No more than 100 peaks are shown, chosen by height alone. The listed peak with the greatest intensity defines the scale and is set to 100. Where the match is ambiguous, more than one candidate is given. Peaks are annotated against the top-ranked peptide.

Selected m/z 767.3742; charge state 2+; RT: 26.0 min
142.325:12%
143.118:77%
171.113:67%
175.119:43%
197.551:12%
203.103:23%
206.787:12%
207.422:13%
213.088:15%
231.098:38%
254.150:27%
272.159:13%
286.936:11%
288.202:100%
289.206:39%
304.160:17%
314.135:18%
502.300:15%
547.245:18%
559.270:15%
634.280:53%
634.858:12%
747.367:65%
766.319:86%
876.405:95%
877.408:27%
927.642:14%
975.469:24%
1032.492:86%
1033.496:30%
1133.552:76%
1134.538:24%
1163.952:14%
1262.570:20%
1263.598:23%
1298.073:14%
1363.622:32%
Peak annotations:
ion	m/z
y1	175.119
y2	304.160
y4	547.245
y5	634.280
y6	747.367
y7	876.405
y8	975.469
y9	1032.492
y10	1133.552
y11	1262.570
y12	1363.622
b2	171.113
b3	272.159
b6	559.270
b3-H2O	254.150
a2	143.118
internal TE-CO	203.103
internal TE-H2O	213.088
internal TE	231.098
y7 isotope	877.408
y9 isotope	1033.496
Possible identities:
* AVTETGVELSNEER (prob. 99%)
PTMs: none
Elemental formula: C62H104N18O27
Precursor error: +1.3 ppm
Intensity explained: 67%
Bond coverage: 11 of 13
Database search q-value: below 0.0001
Order not shown by the fragments: A1-V2, N11-E12

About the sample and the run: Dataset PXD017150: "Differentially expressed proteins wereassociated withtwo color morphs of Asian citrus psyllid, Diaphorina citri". The sample originates from Diaphorina citri. Digestion was done with trypsin. Instrument used: Q Exactive.